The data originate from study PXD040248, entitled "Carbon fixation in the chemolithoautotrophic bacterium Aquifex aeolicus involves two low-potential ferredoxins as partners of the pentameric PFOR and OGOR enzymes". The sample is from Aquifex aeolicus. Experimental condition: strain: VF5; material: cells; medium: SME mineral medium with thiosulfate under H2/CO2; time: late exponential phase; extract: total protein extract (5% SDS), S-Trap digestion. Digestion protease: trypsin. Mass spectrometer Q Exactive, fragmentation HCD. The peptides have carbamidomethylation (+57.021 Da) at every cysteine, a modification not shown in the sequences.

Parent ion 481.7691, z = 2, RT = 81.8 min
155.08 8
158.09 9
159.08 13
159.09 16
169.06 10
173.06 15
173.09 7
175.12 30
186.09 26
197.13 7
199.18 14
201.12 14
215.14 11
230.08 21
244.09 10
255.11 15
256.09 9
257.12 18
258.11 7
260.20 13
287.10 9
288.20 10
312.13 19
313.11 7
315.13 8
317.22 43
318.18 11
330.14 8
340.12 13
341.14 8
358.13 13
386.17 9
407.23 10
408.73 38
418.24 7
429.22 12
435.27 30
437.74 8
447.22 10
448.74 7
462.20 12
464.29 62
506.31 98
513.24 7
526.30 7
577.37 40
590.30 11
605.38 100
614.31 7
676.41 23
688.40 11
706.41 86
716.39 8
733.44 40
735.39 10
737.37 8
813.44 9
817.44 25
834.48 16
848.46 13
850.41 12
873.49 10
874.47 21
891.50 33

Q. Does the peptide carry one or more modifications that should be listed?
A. Modifications to report: none.

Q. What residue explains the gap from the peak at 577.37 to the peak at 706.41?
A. Peak-to-peak difference 129.04; matches glutamate (E), residue mass 129.04.

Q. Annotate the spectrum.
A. 257.12 [b3], 260.20 [y2], 315.13 [internal GQE], 317.22 [y3], 318.18 [internal IFG], 386.17 [b4], 408.73 [y7-H2O²⁺], 437.74 [y8-NH3²⁺], 447.22 [internal EIFG], 464.29 [y4], 577.37 [y5], 688.40 [y6-H2O], 706.41 [y6], 817.44 [y7-NH3], 834.48 [y7], 873.49 [y8-H2O], 874.47 [y8-NH3], 891.50 [y8]

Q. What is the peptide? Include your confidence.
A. AGQEIFGIK, firm, 99%

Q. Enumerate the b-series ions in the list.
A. b3 and b4.

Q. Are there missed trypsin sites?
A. No site was missed.